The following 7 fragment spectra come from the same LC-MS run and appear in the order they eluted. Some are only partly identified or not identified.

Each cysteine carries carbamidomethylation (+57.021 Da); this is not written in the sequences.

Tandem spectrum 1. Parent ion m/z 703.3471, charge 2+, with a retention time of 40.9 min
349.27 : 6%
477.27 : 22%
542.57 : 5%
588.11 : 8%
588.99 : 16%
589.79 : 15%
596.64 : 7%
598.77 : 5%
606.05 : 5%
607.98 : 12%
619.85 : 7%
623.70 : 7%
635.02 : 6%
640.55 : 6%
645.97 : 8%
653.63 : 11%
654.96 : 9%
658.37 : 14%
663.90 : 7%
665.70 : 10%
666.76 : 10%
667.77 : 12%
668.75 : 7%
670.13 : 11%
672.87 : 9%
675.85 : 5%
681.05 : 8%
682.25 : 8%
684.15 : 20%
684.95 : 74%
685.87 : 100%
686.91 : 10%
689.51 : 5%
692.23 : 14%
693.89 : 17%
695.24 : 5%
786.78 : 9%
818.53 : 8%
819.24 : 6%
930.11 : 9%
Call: EVASNSELVQSSR
Certainty: 0.50
Competing matches: none
Peak annotations: 349.27 (y3) | 477.27 (y4) | 588.11 (b6) | 689.51 (y6) | 818.53 (y7)

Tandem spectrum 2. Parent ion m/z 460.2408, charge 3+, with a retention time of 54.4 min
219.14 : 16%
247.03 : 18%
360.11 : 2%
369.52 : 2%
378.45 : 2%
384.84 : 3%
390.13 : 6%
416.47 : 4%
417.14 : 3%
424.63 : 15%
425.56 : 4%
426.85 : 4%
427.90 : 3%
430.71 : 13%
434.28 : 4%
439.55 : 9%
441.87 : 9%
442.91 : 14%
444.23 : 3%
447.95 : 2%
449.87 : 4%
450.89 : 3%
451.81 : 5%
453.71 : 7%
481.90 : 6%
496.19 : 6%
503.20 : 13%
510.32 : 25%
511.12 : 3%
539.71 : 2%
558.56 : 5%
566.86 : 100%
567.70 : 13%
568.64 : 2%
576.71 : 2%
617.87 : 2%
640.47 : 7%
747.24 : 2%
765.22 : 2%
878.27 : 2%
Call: VFLGPKEDNFGR
Certainty: 0.85
Competing matches: none
Modified residues: none; Elemental formula: C63H95N17O18; Explained intensity: 55%
Peak annotations: 219.14 (a2) | 247.03 (b2) | 417.14 (b4) | 424.63 (y7-H2O^2 or y7-NH3^2) | 481.90 (y8^2) | 510.32 (y9^2) | 566.86 (y10^2) | 640.47 (y11^2)

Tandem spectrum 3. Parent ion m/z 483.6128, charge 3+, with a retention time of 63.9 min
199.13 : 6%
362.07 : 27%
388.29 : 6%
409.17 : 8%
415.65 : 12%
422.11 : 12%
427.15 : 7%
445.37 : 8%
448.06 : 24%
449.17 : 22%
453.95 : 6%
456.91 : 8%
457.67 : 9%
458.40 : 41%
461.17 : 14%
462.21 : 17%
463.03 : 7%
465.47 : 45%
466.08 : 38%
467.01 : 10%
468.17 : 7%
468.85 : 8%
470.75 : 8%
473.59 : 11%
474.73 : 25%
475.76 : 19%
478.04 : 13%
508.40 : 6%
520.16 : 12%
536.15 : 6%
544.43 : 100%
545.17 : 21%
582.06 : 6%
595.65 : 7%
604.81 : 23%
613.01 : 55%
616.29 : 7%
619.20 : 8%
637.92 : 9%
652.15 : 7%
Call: (-17.03)-QIHPQKDVFILK
Certainty: 0.65
Competing matches: none
Peak annotations: 362.07 (b3) | 415.65 (b7^2) | 465.47 (b8^2) | 520.16 (y4) | 544.43 (y9^2) | 595.65 (b10^2) | 613.01 (y10^2) | 652.15 (b11^2)

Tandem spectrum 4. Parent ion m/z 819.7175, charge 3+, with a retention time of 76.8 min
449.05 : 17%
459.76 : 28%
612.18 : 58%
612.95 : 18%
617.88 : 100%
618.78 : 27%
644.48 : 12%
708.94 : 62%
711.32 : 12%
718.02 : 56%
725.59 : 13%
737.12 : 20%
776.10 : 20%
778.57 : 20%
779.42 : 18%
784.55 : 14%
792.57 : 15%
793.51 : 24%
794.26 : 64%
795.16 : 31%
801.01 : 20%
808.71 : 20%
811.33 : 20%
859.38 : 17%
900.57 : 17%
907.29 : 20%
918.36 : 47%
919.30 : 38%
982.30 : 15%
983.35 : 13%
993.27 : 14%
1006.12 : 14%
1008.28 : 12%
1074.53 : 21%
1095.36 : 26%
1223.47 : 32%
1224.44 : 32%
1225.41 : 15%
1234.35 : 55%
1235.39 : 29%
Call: FADKEDLYLQPETIGCDTWR
Certainty: 0.90
Competing matches: none
Modified residues: only the fixed ones; Elemental formula: C109H161N27O36S; Explained intensity: 50%
Peak annotations: 612.18 (b10^2) | 617.88 (y10^2) | 708.94 (y17^3) | 725.59 (b12^2) | 737.12 (y5) | 776.10 (b13^2 or y6-H2O) | 794.26 (y6) | 795.16 (y6 iso1) | 907.29 (y7) | 982.30 (b8) | 1008.28 (y8) | 1095.36 (b9) | 1223.47 (b10) | 1234.35 (y10) | 1235.39 (y10 iso1)

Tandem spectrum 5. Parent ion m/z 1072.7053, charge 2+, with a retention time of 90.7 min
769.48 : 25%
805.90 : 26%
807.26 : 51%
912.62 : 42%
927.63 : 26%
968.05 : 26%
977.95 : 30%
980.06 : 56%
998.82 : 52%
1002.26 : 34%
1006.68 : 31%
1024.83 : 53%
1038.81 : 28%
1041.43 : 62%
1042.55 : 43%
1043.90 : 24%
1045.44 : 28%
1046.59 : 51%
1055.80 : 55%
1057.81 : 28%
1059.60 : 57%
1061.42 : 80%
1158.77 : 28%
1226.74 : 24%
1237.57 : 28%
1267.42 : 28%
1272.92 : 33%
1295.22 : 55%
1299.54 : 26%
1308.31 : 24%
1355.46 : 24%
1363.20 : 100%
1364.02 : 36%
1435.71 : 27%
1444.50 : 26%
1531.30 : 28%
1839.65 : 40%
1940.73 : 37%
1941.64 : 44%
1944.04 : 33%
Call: none found

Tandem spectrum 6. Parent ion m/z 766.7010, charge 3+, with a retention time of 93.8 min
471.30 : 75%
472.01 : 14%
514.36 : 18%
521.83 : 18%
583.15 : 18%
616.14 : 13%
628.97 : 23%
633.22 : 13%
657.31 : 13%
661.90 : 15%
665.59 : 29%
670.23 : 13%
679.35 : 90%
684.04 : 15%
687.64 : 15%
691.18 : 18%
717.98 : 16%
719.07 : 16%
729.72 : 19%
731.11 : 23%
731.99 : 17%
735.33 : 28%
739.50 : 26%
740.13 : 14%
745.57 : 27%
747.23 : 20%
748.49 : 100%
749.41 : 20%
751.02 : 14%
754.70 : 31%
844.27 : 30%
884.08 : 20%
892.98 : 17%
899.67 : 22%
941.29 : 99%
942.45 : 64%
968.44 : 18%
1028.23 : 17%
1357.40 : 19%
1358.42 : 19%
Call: LLGMVSFGYGCATPGSFGVYSK
Certainty: 0.90
Competing matches: none
Modified residues: only the fixed ones; Elemental formula: C105H156N24O30S2; Explained intensity: 55%
Peak annotations: 471.30 (y9^2) | 514.36 (b5) | 521.83 (y10^2) | 583.15 (b6-H2O) | 665.59 (y13^2) | 670.23 (b13-H2O^2) | 679.35 (b13^2) | 747.23 (y14^2 or b15-H2O^2) | 748.49 (b7) | 749.41 (b7 iso1) | 844.27 (y8) | 892.98 (y17^2 or b18-H2O^2) | 941.29 (y9) | 968.44 (b9) | 1357.40 (b13) | 1358.42 (b13 iso1)

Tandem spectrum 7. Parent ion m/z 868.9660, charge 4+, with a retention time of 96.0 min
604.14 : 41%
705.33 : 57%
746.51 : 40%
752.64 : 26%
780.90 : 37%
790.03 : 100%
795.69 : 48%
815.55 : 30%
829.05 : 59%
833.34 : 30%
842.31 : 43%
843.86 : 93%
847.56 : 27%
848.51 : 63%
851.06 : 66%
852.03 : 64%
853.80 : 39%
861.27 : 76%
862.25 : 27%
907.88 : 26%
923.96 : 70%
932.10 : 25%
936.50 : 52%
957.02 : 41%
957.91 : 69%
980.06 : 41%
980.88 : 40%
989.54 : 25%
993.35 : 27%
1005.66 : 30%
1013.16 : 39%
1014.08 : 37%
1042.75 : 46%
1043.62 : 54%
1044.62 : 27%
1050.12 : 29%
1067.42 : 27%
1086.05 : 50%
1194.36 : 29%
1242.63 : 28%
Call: KGSVIVLEPSPDHYYQPLFTLVGAGVTSVAATR
Certainty: 0.90
Competing matches: none
Modified residues: none; Elemental formula: C159H250N40O47; Explained intensity: 22%
Peak annotations: 604.14 (y6) | 705.33 (y7) | 861.27 (y9) | 862.25 (y9 iso1) | 907.88 (b16^2) | 989.54 (y11) | 993.35 (b10-NH3) | 1067.42 (y30^3) | 1086.05 (b19^2) | 1242.63 (b22^2)

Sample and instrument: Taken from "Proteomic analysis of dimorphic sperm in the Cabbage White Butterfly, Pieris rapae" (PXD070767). Species: Pieris rapae rapae. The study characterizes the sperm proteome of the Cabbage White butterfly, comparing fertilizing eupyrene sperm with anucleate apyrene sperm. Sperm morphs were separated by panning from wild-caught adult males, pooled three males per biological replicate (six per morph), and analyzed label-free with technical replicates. Sample conditions: health: wild-caught adult male. The digest was prepared with trypsin. These are CID spectra acquired on Orbitrap Fusion Lumos. MS2 resolution: low (0.5 m/z tolerance).